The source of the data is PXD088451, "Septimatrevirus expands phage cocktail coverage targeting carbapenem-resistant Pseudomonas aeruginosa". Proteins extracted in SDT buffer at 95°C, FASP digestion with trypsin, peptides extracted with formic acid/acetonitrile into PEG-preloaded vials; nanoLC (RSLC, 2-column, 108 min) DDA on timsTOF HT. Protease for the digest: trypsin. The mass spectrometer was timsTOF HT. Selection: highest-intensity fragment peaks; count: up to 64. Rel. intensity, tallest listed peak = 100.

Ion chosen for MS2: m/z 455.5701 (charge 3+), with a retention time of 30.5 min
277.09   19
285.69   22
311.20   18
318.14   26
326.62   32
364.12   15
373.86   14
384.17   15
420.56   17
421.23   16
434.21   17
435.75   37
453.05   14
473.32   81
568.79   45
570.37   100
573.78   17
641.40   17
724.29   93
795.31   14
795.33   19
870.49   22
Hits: {"DIEHNDAPGLKR": 0.90}
Mods: none; Calculated mass: 1363.6844 Da; Precursor mass error: +3.0 ppm; Explained intensity: 62%; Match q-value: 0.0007; Precursor neutral mass: 1363.688 Da
Peaks accounted for:
ion	m/z
y5++	285.69
y8++	435.75
y4+	473.32
y10++	568.79
y5+	570.37
y6+	641.40
b6+	724.29
b7+	795.33